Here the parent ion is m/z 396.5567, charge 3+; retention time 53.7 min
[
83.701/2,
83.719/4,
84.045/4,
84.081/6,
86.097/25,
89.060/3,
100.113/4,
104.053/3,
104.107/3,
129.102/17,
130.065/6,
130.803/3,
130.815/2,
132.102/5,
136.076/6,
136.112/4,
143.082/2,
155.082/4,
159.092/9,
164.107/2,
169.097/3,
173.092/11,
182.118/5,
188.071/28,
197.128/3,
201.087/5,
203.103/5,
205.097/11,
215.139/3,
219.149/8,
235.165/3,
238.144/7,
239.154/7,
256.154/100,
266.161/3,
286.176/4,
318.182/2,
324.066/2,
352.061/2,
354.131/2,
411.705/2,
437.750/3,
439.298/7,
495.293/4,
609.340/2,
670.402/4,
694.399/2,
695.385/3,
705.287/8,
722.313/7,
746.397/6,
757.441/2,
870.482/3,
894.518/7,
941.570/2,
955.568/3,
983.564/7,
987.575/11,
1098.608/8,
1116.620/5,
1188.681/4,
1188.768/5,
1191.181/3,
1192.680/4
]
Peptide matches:
#1 AEIKHKYLW - 0.99
Modifications: none
Elemental formula: C58H86N14O13
Monoisotopic mass: 1186.6499 Da
Backbone bonds with an ion: 7 of 8
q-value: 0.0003
Source protein: Pro-cathepsin H (CTSH, P09668)
Observed mass: 1186.648 Da
Marked peaks:
* 205.097 = y1
* 318.182 = y2
* 609.340 = y4
* 746.397 = y5
* 437.750 = y6(2+)
* 987.575 = y7
* 1116.620 = y8
* 201.087 = b2
* 870.482 = b7
* 983.564 = b8
* 1098.608 = y8-H2O
* 173.092 = a2
* 286.176 = a3
* 955.568 = a8
* 84.045 = imm. E-H2O
* 84.081 = imm. K-NH3
* 86.097 = imm. L/I
* 136.076 = imm. Y
* 159.092 = imm. W

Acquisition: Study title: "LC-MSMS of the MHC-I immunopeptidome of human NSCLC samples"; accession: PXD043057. Sample organism: Homo sapiens. Proteogenomic study of the MHC class I immunopeptidome of primary non-small cell lung cancer tumors, using sample-specific RNA-seq databases to identify MHC I-associated peptides and classify them as mutated or unmutated tumor antigens. All runs are tumor samples from individual patients, some injected twice, with no treatment or control groups. The sample: material: lung tumor tissue; clinical group: non-small cell lung carcinoma; extract: MHC class I immunoprecipitation (W6/32), eluted peptides. Protease treatment was omitted before the peptides were measured. Mass spectrometer used: orbitrap.